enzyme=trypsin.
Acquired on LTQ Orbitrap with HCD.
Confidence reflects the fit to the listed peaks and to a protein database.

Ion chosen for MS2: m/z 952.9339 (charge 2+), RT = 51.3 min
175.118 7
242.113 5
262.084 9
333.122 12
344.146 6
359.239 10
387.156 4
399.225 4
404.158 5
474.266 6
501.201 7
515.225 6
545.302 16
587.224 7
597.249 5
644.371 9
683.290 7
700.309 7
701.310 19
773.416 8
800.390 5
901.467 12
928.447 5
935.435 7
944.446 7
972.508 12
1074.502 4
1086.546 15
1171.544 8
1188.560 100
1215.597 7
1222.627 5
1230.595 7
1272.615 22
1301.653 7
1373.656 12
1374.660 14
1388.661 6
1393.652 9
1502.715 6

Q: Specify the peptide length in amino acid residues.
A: 18 residues in total.

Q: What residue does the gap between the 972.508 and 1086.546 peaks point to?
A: The distance between the peaks is 114.038, which fits the residue mass of asparagine (N), 114.043.

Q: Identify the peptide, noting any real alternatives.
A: LDESTSGENAQEVADAIR - 90%

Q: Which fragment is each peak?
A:
y1 175.118
y3 359.239
y4 474.266
y5 545.302
y6 644.371
y7 773.416
y8 901.467
y9 972.508
y10 1086.546
y11 1215.597
y12 1272.615

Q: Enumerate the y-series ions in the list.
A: y1, y3, y4, y5, y6, y7, y8, y9, y10, y11 and y12.

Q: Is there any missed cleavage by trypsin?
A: Missed sites: 0.

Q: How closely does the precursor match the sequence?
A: m/z (calc) = 952.9452; error = -11.9 ppm.